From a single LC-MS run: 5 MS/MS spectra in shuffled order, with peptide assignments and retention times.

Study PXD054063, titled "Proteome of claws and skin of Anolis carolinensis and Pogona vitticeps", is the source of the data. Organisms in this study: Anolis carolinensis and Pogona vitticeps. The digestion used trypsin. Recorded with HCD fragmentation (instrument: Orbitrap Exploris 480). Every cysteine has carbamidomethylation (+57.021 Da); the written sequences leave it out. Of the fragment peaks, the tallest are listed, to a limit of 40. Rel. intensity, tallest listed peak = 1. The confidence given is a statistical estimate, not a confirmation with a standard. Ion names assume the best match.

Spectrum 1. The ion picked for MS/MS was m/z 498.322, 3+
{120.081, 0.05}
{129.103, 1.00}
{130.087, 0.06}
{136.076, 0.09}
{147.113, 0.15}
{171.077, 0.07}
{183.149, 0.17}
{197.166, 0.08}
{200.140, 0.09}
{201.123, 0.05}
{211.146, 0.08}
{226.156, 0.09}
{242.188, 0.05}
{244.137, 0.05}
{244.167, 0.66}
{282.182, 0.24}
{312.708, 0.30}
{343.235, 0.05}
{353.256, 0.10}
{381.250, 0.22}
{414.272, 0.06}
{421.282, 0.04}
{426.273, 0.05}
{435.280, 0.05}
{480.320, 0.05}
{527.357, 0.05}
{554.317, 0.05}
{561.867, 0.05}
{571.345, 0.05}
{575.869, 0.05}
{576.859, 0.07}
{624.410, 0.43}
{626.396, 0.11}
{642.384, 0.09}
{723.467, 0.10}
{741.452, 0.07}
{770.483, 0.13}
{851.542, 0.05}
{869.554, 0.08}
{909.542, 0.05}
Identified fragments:
ion	m/z
y1 +K	147.113
y2 +P	244.167
y3 +V	343.235
y4 +A	414.272
y5 +L	527.357
y6 +P	624.410
y6^2+	312.708
y7 +V	723.467
y11^2+	576.859
y12^2+ +V	626.396
b2 +KI	242.188
b5 +VTE	571.345
b6 +A	642.384
b7 +K	770.483
b8 +V	869.554
b8^2+	435.280
b11^2+ +PLA	575.869
y1-H2O	129.103
y1-NH3	130.087
y2-H2O	226.156
b5-NH3	554.317
b8-H2O	851.542
b8-H2O^2+	426.273
PL-CO internal	183.149
AK internal	200.140
VT internal	201.123
PL internal	211.146
PLA internal	282.182
VPLA internal	381.250
Best candidate: KIVTEAKVPLAVPK
Estimated confidence: 99%
tR = 44.1 min

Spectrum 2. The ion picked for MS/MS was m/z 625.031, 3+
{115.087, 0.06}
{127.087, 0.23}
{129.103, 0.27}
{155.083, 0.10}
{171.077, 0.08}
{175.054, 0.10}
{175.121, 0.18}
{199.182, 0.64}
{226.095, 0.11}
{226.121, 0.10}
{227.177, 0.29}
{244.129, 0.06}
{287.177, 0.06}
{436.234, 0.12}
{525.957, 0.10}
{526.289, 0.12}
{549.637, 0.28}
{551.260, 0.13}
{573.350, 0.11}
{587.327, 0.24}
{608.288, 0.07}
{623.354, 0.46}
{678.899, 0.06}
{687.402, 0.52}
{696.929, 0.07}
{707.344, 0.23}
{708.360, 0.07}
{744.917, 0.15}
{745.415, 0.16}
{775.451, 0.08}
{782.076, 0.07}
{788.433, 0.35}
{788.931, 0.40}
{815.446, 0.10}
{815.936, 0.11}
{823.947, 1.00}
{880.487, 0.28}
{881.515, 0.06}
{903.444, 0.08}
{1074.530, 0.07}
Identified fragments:
ion	m/z
y1 +R	175.121
y4 +ELR	573.350
y4^2+	287.177
y10^2+	623.354
y11^2+ +K	687.402
y12^2+ +D	744.917
y13^2+ +S	788.433
y13^3+	525.957
y14^2+ +A	823.947
y14^3+	549.637
y15^2+ +L	880.487
y15^3+	587.327
b2 +IL	227.177
y14-NH3^2+	815.446
b8-NH3^2+	436.234
a2	199.182
DK internal	244.129
y13^3+ isotope	526.289
y12^2+ isotope	745.415
y13^2+ isotope	788.931
Best candidate: ILASDKPYILADELRR
Estimated confidence: 90%
tR = 62.0 min

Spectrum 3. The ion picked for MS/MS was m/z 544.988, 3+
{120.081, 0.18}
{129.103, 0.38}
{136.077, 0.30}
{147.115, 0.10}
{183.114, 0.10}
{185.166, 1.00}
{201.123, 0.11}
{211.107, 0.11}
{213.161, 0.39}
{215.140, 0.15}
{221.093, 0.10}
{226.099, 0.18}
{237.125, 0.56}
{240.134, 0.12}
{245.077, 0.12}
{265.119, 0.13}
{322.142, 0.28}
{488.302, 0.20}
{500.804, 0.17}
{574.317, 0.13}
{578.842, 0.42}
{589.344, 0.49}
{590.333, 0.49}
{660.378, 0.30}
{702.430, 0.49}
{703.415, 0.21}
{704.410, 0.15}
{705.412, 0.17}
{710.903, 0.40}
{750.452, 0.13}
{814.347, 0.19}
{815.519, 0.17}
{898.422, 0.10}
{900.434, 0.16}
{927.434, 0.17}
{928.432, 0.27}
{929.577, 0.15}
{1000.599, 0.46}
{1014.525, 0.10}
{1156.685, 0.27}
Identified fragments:
ion	m/z
y1 +K	147.115
y4 +GQR	488.302
y5 +T	589.344
y6 +L	702.430
y7 +L	815.519
y8 +N	929.577
y9 +A	1000.599
y9^2+	500.804
y11 +GV	1156.685
y11^2+	578.842
y12^2+ +Y	660.378
y13^2+ +T	710.903
b2 +LV	213.161
b7	704.410
y1-H2O	129.103
a2	185.166
VT-H2O internal	183.114
VT internal	201.123
LT internal	215.140
YG internal	221.093
TY-CO internal	237.125
TY internal	265.119
TYG internal	322.142
Y immonium	136.077
Best candidate: LVTYGVANLLTGQRK
Estimated confidence: 99%
tR = 72.1 min

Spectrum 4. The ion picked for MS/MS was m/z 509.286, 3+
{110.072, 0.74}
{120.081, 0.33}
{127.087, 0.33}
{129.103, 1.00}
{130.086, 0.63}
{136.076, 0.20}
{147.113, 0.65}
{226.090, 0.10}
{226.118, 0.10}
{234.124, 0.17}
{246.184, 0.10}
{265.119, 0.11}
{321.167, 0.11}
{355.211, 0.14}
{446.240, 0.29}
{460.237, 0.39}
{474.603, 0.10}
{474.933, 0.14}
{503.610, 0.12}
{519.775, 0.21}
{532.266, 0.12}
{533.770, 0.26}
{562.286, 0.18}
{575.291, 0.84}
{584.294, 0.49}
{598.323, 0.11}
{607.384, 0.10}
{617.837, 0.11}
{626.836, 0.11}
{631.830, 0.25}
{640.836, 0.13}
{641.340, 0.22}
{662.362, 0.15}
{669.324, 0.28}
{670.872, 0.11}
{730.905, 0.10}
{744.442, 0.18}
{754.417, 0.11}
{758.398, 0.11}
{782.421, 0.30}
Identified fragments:
ion	m/z
y1 +K	147.113
y2 +V	246.184
y5 +FTL	607.384
y6 +H	744.442
b4	532.266
b5 +H	669.324
b7^2+ +LH	460.237
b8^2+ +F	533.770
b9^2+ +T	584.294
b10^2+ +L	640.836
y1-H2O	129.103
y1-NH3	130.086
b9-H2O^2+	575.291
b10-H2O^2+	631.830
a2	234.124
precursor-NH3^3+	503.610
H immonium	110.072
F immonium	120.081
Best candidate: NFNRHLHFTLVK
Estimated confidence: 99%
tR = 44.3 min

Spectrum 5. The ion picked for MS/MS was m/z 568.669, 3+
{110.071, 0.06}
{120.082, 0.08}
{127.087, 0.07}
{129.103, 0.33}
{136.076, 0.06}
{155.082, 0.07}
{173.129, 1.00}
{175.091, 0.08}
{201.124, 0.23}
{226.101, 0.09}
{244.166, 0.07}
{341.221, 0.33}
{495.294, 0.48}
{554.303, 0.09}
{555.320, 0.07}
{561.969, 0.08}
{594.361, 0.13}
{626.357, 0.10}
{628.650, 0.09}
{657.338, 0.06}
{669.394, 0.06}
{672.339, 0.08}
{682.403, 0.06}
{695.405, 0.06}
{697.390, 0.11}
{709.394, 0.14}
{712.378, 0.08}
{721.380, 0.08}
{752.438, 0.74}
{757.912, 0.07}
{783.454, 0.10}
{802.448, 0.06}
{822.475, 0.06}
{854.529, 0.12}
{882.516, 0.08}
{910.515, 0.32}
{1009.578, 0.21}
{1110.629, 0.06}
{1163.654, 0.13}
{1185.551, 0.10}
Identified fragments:
ion	m/z
y2 +PK	244.166
y3 +P	341.221
y5 +PG	495.294
y6 +V	594.361
y7 +D	709.394
y8 +L	822.475
y14^2+	752.438
b2 +TV	201.124
b7	783.454
b8 +V	882.516
b10 +LD	1110.629
y1-H2O	129.103
a2	173.129
a8	854.529
PG-CO internal	127.087
PG internal	155.082
Best candidate: TVNVRVNVLDVPGPPK
Estimated confidence: 99%
tR = 63.8 min